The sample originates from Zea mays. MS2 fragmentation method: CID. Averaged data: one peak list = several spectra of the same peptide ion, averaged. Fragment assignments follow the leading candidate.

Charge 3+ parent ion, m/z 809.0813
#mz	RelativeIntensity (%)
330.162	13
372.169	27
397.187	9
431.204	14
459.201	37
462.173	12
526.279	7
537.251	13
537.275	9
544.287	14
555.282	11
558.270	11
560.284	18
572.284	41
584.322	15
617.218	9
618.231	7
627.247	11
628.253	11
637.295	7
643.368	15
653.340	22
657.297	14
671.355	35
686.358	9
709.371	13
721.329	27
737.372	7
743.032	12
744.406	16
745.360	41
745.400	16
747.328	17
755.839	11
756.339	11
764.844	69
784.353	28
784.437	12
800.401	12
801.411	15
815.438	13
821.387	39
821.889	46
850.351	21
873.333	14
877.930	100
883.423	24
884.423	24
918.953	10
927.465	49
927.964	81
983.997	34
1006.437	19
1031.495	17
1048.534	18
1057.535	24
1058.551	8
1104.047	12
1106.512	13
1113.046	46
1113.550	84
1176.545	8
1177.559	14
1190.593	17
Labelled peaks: {"y17^2": 877.930, "y21^2 M+1": 1113.550, "y18^2 M+1": 927.964, "y15^2": 764.844, "y18^2": 927.465, "y16^2 M+1": 821.889, "y21^2": 1113.046, "b5": 572.284, "y16^2": 821.387, "b4": 459.201, "b6": 671.355, "y19^2": 983.997, "int. EEL": 372.169, "y14^2": 721.329, "b6-H2O": 653.340, "y7": 850.351, "y9": 1006.437, "y20^2": 1048.534, "a5": 544.287, "y12^2": 657.297, "a4": 431.204, "b3": 330.162, "b7": 784.437, "y21-H2O^2": 1104.047, "y15-NH3^2": 756.339, "y15-H2O^2": 755.839, "y18-NH3^2": 918.953, "y11": 1176.545}
Likeliest peptide: TVEELVILSGAHAVGVGHC(+57.02)SSFR - firm, 99%
Monoisotopic mass: 2424.2220 Da | Intensity explained: 64% | Cleavages seen: 12 of 22 | Residues whose order the peaks leave open: T1-V2, G10-A11, A13-V14, G15-V16, G17-R23